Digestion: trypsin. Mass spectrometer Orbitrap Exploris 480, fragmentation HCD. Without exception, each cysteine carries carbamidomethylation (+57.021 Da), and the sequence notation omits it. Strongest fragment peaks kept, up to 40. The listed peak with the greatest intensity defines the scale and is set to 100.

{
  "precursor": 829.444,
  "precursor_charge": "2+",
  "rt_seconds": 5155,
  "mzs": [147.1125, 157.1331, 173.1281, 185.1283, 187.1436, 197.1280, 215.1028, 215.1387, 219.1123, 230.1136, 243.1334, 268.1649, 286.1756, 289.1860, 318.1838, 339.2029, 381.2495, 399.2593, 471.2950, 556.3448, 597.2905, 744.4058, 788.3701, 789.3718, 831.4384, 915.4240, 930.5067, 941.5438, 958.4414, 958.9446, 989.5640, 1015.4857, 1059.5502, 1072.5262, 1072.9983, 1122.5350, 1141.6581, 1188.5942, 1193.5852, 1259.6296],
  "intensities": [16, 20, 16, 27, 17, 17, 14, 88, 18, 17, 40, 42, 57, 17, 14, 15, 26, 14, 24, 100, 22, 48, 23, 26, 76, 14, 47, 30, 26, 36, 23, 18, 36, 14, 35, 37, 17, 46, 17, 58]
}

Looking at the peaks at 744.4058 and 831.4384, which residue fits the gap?
The gap is 87.0326, which matches serine (S), residue mass 87.0320.

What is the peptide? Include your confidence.
AITIAEEVSGMPGLAAK (confidence 0.99)

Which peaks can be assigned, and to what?
556.3448 y(6) | 215.1387 internal IT | 831.4384 y(9) | 1259.6296 y(13) | 286.1756 b(3) | 744.4058 y(8) | 930.5067 y(10) | 1188.5942 y(12) | 268.1649 b(3)-H2O | 1059.5502 y(11) | 185.1283 b(2) | 381.2495 b(4)-H2O | 157.1331 a(2) | 289.1860 y(3) | 197.1280 internal IT-H2O | 187.1436 internal IT-CO | 147.1125 y(1) | 339.2029 internal PGLA | 399.2593 b(4)

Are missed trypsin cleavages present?
It has none.